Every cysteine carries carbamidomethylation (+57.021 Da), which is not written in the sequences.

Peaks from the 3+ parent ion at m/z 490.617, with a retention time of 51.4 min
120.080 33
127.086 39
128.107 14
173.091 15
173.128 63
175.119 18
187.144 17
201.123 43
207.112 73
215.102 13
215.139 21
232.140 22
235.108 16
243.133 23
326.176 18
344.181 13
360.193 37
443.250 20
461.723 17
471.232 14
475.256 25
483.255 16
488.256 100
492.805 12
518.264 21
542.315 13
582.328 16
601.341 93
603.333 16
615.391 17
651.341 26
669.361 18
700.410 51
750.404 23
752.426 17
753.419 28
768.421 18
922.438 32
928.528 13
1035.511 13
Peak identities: 175.12 y1 +R, 232.14 y2 +G, 360.19 y3 +Q, 488.26 y4 +Q, 601.34 y5 +I, 700.41 y6 +V, 928.53 y8 +GK[Carbamyl], 201.12 b2 +VT, 443.25 b4 +LE, 542.32 b5 +V, 471.23 y4-NH3, 752.43 b7-H2O, 753.42 b7-NH3, 173.13 a2, 187.14 internal-TL-CO, 215.14 internal-TL, 243.13 internal-LE, 344.18 internal-TLE
Sequence: VTLEVGK[Carbamyl]VIQQGR 0.90
Modifications: carbamylation on K7; Calculated monoisotopic mass: 1468.8362 Da; Matched intensity: 55%; Precursor neutral mass: 1468.829 Da

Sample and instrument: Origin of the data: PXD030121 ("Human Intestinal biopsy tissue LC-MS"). Biological source: Homo sapiens. Sample details: material: colon biopsy tissue; clinical group: severe ulcerative colitis; treatment: none (no infliximab history). The protease used was trypsin. Instrument: Orbitrap Exploris 480 (fragmentation by HCD).